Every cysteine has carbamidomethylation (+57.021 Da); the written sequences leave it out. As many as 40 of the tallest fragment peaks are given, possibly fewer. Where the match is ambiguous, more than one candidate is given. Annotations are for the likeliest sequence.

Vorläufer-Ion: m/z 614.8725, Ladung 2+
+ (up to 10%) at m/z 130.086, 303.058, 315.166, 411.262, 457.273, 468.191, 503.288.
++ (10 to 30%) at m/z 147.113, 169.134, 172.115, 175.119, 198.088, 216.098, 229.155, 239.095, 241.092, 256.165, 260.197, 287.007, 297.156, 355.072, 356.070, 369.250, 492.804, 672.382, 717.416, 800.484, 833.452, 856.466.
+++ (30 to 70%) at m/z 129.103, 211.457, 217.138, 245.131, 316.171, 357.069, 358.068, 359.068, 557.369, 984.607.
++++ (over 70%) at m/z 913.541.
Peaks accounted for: y1 +K at 147.113; y2 +L at 260.197; y5 +PSL at 557.369; y7 +KD at 800.484; y9 +AL at 984.607; y9^2+ at 492.804; b2 +ML at 245.131; b3 +A at 316.171; b6 +LKD at 672.382; b8 +PS at 856.466; y1-H2O at 129.103; y1-NH3 at 130.086; a2 at 217.138; PSLL internal at 411.262
Peptide call: MLALKDPSLLK (0.99)
Modifications: none
Molecular formula: C56H101N13O15S
Bonds covered: 7 of 10

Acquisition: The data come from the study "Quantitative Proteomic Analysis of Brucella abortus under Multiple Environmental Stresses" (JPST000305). The analysed material came from Brucella abortus. Recorded for this sample: strain: 104-M; material: cells. Proteins were proteolysed with trypsin. Data were collected on Q Exactive.